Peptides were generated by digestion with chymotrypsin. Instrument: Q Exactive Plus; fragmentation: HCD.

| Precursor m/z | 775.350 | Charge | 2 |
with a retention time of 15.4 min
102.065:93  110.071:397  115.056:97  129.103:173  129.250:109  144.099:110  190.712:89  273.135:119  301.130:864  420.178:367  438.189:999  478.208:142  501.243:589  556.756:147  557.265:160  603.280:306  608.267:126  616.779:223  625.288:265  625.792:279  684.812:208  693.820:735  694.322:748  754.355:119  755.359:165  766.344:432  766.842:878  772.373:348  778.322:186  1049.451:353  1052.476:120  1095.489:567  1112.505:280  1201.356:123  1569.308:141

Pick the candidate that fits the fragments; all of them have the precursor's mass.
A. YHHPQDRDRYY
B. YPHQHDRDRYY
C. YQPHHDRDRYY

(A)
The b and y ion matches total 12 for A, 7 for B and 7 for C.

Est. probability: 99%
Peak annotations: y3 at 501.243, y5 at 772.373, y8 at 1112.505, y8²⁺ at 556.756, y9²⁺ at 625.288, y10²⁺ at 693.820, b2 at 301.130, b3 at 438.189, b6 at 778.322, b8 at 1049.451, b9²⁺ at 603.280, b10²⁺ at 684.812, y5-H2O at 754.355, y5-NH3 at 755.359, y8-NH3 at 1095.489, y9-NH3²⁺ at 616.779, b3-H2O at 420.178, a2 at 273.135, parent-H2O²⁺ at 766.344, parent-NH3²⁺ at 766.842, imm. H at 110.071, y9²⁺ 13C at 625.792, y10²⁺ 13C at 694.322